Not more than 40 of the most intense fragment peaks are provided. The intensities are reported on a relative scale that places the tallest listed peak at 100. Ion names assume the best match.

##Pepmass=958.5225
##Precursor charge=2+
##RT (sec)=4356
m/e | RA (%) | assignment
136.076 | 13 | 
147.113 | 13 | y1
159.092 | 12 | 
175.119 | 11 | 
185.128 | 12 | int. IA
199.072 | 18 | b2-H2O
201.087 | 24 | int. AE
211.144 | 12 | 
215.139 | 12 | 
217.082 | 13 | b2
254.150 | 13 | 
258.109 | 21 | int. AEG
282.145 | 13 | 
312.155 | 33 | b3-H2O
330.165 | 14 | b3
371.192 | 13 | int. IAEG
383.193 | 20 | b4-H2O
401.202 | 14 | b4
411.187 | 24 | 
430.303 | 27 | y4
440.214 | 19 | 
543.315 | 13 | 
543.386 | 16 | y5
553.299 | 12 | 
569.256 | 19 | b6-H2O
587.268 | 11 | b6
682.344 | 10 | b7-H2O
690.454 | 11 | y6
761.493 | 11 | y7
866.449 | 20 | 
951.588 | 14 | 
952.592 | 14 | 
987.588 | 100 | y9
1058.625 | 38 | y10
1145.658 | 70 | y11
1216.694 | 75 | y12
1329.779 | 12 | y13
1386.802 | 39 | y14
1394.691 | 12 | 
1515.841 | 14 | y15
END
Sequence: ESIAEGLASAPEAFIGLLK (near certain, 99%)
Modified residues: none; Formula: C87H142N20O28; Theoretical neutral mass: 1915.0302 Da; Precursor mass error: +0.1 ppm; Organism: Cupriavidus necator; Observed mass: 1915.030 Da

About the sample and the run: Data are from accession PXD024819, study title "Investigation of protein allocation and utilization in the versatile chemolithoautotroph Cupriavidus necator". Taxon: Cupriavidus necator H16. Conditions of this sample: strain: H16 (DSM 428); genome: GCA_000009285.2; material: whole cells; setting: chemostat steady state; medium: minimal medium, ammonium limitation (fructose carbon source); dilution rate: 0.25 per hour. Cleavage enzyme: trypsin. Tandem mass spectra were obtained on Q Exactive HF by means of HCD fragmentation.